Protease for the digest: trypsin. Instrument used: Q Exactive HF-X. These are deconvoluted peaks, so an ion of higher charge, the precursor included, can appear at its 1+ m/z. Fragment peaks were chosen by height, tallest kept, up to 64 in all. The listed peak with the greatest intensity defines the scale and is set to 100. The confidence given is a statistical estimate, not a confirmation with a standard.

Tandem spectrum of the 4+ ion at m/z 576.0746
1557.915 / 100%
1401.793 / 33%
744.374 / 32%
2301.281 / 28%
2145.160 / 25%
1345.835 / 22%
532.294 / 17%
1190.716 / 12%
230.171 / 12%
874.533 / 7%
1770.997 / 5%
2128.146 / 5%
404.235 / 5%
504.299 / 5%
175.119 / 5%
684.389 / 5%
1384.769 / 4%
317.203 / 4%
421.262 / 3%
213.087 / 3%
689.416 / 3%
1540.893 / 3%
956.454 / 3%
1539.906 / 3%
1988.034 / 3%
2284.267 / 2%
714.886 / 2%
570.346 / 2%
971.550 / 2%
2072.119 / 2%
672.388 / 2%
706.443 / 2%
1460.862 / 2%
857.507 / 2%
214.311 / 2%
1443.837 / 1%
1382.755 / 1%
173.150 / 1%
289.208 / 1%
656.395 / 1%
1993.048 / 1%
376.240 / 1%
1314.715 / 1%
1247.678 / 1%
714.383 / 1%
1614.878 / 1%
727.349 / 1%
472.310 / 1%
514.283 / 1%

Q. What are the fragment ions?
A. 175.119 y1, 706.443 y4, 874.533 y6, 1345.835 y8, 1460.862 y9, 1557.915 y10, 317.203 b1, 404.235 b2, 532.294 b3, 744.374 b5, 956.454 b7, 714.383 b9^2, 689.416 y4-NH3, 857.507 y6-NH3, 971.550 y7-NH3, 1443.837 y9-NH3, 1539.906 y10-H2O, 1540.893 y10-NH3, 514.283 b3-H2O, 727.349 b5-NH3, 289.208 a1, 376.240 a2, 504.299 a3, 2301.281 precursor, 213.087 int PD, 472.310 int K[TMT6plex]N, 570.346 int PDK[TMT6plex], 684.389 int PDK[TMT6plex]N, 230.171 tag ion, 714.886 b9^2 iso1

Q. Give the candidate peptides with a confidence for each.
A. [TMT6plex]-SSQPDPDK[TMT6plex]NPASSK[TMT6plex]R (0.99)

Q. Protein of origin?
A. Proliferation marker protein Ki-67 (MKI67, P46013), residues 1617 to 1631.